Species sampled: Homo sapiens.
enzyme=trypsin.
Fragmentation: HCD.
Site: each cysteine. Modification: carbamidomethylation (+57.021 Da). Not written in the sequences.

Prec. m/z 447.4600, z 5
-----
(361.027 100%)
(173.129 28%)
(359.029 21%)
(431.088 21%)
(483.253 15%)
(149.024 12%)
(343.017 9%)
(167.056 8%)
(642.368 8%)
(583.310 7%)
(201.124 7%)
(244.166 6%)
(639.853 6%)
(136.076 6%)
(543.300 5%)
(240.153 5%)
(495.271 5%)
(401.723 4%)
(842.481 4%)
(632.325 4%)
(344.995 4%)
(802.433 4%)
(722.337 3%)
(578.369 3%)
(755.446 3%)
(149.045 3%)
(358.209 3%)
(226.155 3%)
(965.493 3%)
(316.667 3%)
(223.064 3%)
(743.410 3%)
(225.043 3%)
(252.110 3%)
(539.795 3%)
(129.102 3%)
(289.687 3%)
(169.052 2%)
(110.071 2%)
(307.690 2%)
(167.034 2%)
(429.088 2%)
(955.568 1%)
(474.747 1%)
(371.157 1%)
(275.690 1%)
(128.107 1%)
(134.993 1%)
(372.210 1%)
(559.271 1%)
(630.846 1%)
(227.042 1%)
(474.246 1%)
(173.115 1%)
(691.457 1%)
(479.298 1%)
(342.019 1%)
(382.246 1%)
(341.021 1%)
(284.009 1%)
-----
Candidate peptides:
1. SLPKGIM[+15.9949]VLLSIYGLHHNPK 0.90
Modified residues: oxidation on M7 | Monoisotopic mass: 2232.2453 Da | Precursor mass error: +8.2 ppm | Bonds covered: 12 of 19 | Stretches of unproven order: S1-L2, P3-M7, G14-L15, P19-K20
Peak annotations:
m/z 244.166: y2
m/z 358.209: y3
m/z 495.271: y4
m/z 632.325: y5
m/z 316.667: y5²⁺
m/z 802.433: y7
m/z 401.723: y7²⁺
m/z 965.493: y8
m/z 483.253: y8²⁺
m/z 539.795: y9²⁺
m/z 583.310: y10²⁺
m/z 639.853: y11²⁺
m/z 201.124: b2
m/z 743.410: b7
m/z 372.210: b7²⁺
m/z 842.481: b8
m/z 955.568: b9
m/z 129.102: y1-H2O
m/z 226.155: y2-H2O
m/z 630.846: y11-H2O²⁺
m/z 578.369: b6-H2O
m/z 289.687: b6-H2O²⁺
m/z 173.129: a2
m/z 543.300: int(PKGIM[+15.9949])
m/z 642.368: int(PKGIM[+15.9949]V)
m/z 110.071: immonium H
m/z 136.076: immonium Y